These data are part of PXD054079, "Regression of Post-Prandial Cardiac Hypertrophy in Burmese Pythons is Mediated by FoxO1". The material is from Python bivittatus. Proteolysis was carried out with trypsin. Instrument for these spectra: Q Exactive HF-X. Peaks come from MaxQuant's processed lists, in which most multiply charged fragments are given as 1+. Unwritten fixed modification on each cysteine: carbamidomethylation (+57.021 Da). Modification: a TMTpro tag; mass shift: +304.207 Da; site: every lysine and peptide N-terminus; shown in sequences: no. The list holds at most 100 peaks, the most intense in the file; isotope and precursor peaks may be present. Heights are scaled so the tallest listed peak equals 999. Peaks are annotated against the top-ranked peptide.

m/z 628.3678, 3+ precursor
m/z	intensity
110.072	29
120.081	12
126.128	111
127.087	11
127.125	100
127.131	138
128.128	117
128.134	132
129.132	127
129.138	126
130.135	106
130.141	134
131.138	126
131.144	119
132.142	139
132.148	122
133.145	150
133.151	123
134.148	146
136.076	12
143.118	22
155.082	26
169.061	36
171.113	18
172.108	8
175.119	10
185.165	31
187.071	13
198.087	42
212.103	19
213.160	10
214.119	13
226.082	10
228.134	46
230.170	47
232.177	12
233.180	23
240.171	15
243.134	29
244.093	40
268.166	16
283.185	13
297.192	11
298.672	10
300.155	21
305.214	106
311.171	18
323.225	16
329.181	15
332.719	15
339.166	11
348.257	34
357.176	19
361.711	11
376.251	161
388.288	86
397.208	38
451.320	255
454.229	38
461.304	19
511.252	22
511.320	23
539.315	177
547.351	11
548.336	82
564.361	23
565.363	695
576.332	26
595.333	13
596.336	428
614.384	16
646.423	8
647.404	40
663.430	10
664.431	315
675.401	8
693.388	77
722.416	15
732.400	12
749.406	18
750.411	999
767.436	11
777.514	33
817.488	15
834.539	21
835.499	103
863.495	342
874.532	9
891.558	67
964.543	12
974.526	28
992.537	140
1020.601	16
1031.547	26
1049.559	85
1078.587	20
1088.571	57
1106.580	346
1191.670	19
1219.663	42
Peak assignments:
  126.128 tag reporter
  127.087 internal GP-CO
  127.125 tag reporter
  127.131 tag reporter
  128.128 tag reporter
  128.134 tag reporter
  129.132 tag reporter
  129.138 tag reporter
  130.135 tag reporter
  130.141 tag reporter
  131.138 tag reporter
  131.144 tag reporter
  132.142 tag reporter
  132.148 tag reporter
  133.145 tag reporter
  133.151 tag reporter
  134.148 tag reporter
  136.076 immonium Y
  143.118 internal GL-CO
  155.082 internal GP
  169.061 internal EG-H2O
  171.113 internal GL
  185.165 internal LV-CO
  187.071 internal EG
  212.103 internal GPG
  213.160 internal LV
  214.119 internal VN
  226.082 internal EGG-H2O
  228.134 internal GGL
  243.134 internal LE
  244.093 internal EGG
  268.166 internal PGL
  283.185 y2²⁺
  300.155 internal GLE
  305.214 whole tag
  332.719 y3²⁺
  348.257 a1
  357.176 internal GLEG
  376.251 b1
  397.208 internal PGLE
  451.320 y1
  454.229 internal PGLEG
  511.252 internal PGLEGG
  511.320 a2
  539.315 b2
  547.351 y2-H2O
  548.336 y2-NH3
  565.363 y2
  596.336 b3
  646.423 y3-H2O
  647.404 y3-NH3
  664.431 y3
  693.388 b4
  722.416 a5
  732.400 b5-H2O
  750.411 b5
  777.514 y4
  834.539 y5
  835.499 a6
  863.495 b6
  874.532 y6-NH3
  891.558 y6
  964.543 a7
  974.526 b7-H2O
  992.537 b7
  1020.601 y7
  1031.547 b8-H2O
  1049.559 b8
  1078.587 a9
  1088.571 b9-H2O
  1106.580 b9
  1191.670 a10
  1219.663 b10
Candidate: AYGPGLEGGLVNK (confidence 99%)
Elemental formula: C73[13C]14H141N17[15N]4O24 | Calculated monoisotopic mass: 1882.0809 Da | Share of listed intensity explained: 93% | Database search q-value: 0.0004 | Source protein: Filamin-C (FLNC, A0A9F5IMK9) | Observed mass: 1882.082 Da